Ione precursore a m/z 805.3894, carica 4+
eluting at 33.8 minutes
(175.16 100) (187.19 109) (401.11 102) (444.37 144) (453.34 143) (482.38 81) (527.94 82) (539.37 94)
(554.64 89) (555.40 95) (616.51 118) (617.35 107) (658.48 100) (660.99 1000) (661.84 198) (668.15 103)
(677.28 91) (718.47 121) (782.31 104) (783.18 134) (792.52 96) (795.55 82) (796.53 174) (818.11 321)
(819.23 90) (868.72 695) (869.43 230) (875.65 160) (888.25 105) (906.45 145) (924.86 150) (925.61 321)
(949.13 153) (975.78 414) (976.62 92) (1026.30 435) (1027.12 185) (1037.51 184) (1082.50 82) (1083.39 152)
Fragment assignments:
mz,ion
175.16,y1 +R
658.48,y5
660.99,y10++
718.47,y11++ +D
782.31,y12++ +Q
818.11,y13++ +A
868.72,y14++ +T
924.86,y15++ +L
975.78,y16++ +T
1026.30,y17++ +T
1082.50,y18++ +L
527.94,b10++
792.52,b15++
539.37,b5-H2O
677.28,b6-NH3
906.45,b9-NH3
1037.51,b10-NH3
Putative IDs: {"QEEGLHAGTMLTTLTAQDPDRYMQQNIR as its M+1 isotope": 0.90}
Modified residues: none; Calculated monoisotopic mass: 3216.5292 Da

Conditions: Source species: Mus musculus. Sample details: material: pancreatic cancer cells; genotype: wild type (parental); extract: cell surface biotinylation enrichment. The digest was prepared with trypsin. Which instrument and fragmentation? Orbitrap Fusion Lumos and HCD. Expect fragment mass errors of up to 0.5 m/z.